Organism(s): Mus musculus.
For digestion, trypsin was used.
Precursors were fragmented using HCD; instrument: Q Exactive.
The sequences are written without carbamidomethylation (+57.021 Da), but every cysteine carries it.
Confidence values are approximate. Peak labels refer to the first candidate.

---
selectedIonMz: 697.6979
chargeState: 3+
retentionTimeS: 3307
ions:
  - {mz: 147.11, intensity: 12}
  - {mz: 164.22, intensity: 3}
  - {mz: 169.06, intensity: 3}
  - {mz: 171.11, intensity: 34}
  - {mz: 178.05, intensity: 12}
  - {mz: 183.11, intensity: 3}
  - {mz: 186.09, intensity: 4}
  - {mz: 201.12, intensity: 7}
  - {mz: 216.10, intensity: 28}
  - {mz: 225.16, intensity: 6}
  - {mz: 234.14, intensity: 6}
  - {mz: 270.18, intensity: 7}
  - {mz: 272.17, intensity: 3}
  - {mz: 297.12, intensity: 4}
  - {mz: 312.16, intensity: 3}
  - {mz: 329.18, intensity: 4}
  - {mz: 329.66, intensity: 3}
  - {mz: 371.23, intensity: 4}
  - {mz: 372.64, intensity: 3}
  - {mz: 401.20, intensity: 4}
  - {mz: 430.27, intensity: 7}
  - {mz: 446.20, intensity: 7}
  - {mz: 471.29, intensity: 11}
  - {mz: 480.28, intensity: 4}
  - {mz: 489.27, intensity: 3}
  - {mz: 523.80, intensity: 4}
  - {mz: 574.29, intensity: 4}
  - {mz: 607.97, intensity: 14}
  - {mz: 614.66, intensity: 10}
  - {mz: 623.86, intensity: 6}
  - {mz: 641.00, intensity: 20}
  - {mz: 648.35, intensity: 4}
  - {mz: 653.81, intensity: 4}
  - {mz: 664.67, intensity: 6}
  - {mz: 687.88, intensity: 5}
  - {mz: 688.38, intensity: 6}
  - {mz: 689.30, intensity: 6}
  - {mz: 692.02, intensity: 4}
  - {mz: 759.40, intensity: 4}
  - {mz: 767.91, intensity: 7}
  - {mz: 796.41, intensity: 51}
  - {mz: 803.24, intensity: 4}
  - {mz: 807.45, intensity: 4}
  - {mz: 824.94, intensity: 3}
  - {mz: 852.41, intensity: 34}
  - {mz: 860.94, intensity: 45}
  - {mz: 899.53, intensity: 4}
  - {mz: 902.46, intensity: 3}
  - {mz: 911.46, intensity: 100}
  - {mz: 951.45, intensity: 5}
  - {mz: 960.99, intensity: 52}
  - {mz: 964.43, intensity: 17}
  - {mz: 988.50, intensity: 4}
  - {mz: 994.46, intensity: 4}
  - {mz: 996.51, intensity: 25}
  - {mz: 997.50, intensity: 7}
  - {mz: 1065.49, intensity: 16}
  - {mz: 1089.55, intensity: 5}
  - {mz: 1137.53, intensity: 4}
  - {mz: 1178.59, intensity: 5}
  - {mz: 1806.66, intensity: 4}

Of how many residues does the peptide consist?
The peptide is 20 residues long.

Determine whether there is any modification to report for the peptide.
The answer is no.

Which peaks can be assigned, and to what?
147.11 y1 | 171.11 b2 | 183.11 int(VT-H2O) | 186.09 int(QG) | 201.12 int(VT) | 270.18 b3 | 371.23 b4 | 401.20 int(AVTE) | 471.29 y5 | 607.97 y17+++ | 623.86 y12++ | 641.00 y18+++ | 664.67 y19+++ | 687.88 y13++ | 688.38 y13++ iso1 | 692.02 p-NH3+++ | 759.40 y14-NH3++ | 767.91 y14++ | 796.41 y15++ | 807.45 y8 | 860.94 y16++ | 902.46 y17-H2O++ | 911.46 y17++ | 960.99 y18++ | 996.51 y19++

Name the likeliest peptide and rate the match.
VAVTEGCQPSRVHAQGPGLK
Probability: 99%